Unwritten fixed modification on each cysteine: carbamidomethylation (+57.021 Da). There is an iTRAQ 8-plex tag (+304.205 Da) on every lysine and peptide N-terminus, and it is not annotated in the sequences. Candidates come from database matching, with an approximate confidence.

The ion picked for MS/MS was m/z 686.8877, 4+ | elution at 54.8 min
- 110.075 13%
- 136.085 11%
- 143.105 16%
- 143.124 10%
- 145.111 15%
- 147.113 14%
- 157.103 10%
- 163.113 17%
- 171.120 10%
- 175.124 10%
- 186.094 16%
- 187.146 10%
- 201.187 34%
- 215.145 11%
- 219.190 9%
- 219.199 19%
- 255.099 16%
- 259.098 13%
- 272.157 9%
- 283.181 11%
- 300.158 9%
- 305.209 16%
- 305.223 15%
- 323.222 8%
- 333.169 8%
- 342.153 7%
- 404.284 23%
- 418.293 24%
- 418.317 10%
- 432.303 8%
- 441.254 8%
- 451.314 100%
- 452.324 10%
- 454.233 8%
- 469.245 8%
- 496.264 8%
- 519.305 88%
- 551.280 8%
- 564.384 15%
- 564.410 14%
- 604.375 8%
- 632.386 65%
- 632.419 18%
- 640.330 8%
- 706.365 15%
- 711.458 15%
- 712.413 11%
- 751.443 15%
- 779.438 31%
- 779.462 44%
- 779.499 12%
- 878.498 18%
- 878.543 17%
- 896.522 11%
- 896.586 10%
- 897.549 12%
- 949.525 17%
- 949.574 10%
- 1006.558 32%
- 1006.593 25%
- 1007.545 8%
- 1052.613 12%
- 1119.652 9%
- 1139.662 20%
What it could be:
- VDIFVAGIGTGGTISGVGQFLK: near certain
PTMs: only the fixed ones; Calculated monoisotopic mass: 2743.5734 Da; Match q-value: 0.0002; Order taken from the database: G9-I14, S15-Q19
Labelled peaks:
  451.314 y1
  519.305 b2
  632.386 b3
  779.462 b4
  1006.593 b7
  404.284 b1
  1139.662 y8
  878.543 b5
  711.458 y3
  564.410 y2
  949.574 b6
  1119.652 b8

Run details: This sample is of Arachis hypogaea origin. iTRAQ-labelled peptides pooled, fractionated by high-pH (pH 9.8) reversed-phase HPLC on a Prominence system, fractions analysed on a TripleTOF 5600. Sample conditions: run type: fraction series; material: shell; extract: high-pH reversed-phase peptide fraction; itraq channels: mixed treatment conditions. Protease for the digest: trypsin. The instrument was TripleTOF 5600.